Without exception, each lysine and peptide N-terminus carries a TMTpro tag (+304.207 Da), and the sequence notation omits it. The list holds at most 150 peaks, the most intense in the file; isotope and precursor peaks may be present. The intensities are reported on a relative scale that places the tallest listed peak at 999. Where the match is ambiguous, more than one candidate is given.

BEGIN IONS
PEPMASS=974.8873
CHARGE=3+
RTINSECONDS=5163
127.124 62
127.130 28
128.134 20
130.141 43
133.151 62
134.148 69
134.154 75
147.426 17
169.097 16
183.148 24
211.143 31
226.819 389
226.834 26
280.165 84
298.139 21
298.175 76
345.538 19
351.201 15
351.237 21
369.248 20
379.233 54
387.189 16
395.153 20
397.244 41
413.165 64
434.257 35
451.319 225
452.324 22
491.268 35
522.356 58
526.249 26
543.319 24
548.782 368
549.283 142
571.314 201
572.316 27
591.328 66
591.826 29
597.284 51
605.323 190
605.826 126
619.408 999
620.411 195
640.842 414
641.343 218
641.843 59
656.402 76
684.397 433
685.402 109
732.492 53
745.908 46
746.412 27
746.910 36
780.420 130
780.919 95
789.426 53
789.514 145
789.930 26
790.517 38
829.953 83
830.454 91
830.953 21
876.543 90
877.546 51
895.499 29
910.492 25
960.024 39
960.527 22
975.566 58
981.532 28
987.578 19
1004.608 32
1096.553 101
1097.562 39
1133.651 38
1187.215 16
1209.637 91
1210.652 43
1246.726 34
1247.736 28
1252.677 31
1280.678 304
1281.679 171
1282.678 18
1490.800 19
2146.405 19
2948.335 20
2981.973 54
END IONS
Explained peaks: 451.319 = y1+ | 522.356 = y2+ | 619.408 = y3+ | 732.492 = y4+ | 789.514 = y5+ | 876.543 = y6+ | 1004.608 = y7+ | 1133.651 = y8+ | 1246.726 = y9+ | 434.257 = b1+ | 571.314 = b2+ | 684.397 = b3+ | 910.492 = b5+ | 981.532 = b6+ | 491.268 = b6++ | 1096.553 = b7+ | 548.782 = b7++ | 1209.637 = b8+ | 605.323 = b8++ | 1280.678 = b9+ | 640.842 = b9++ | 1490.800 = b11+ | 745.908 = b11++ | 789.426 = b12++ | 895.499 = b14++ | 960.024 = b15++ | 987.578 = y7-NH3+ | 780.420 = b12-H2O++ | 829.953 = b13-H2O++ | 543.319 = a2+ | 656.402 = a3+ | 1252.677 = a9+ | 169.097 = int. AP | 183.148 = int. IP-CO | 211.143 = int. IP | 280.165 = int. PLS-H2O | 298.139 = int. PEA | 298.175 = int. PLS | 397.244 = int. PLSV | 413.165 = int. PEAD | 526.249 = int. PEADL | 597.284 = int. PEADLA | 127.124 = tag reporter | 127.130 = tag reporter | 128.134 = tag reporter | 130.141 = tag reporter | 133.151 = tag reporter | 134.148 = tag reporter | 134.154 = tag reporter | 452.324 = y1+ M+1 | 549.283 = b7++ M+1 | 572.316 = b2+ M+1 | 605.826 = b8++ M+1 | 620.411 = y3+ M+1 | 641.343 = b9++ M+1 | 641.843 = b9++ M+2 | 685.402 = b3+ M+1 | 746.412 = b11++ M+1 | 746.910 = b11++ M+2 | 780.919 = b12-H2O++ M+1 | 789.930 = b12++ M+1 | 790.517 = y5+ M+1 | 830.454 = b13-H2O++ M+1 | 830.953 = b13-H2O++ M+2 | 877.546 = y6+ M+1 | 960.527 = b15++ M+1 | 1097.562 = b7+ M+1 | 1247.736 = y9+ M+1 | 1281.679 = b9+ M+1 | 1282.678 = b9+ M+2
Proposed peptide: EHIPEADLAPLSVLEQSGLPAK (99%)
Mods: only the fixed ones; Calculated mass: 2921.6359 Da; Precursor error: +1.4 ppm; Bonds covered: 19 of 21; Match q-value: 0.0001; Order not shown by the fragments: P4-E5, P10-L11

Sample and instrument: The sample was digested using trypsin. Instrument of acquisition: Orbitrap Fusion Lumos.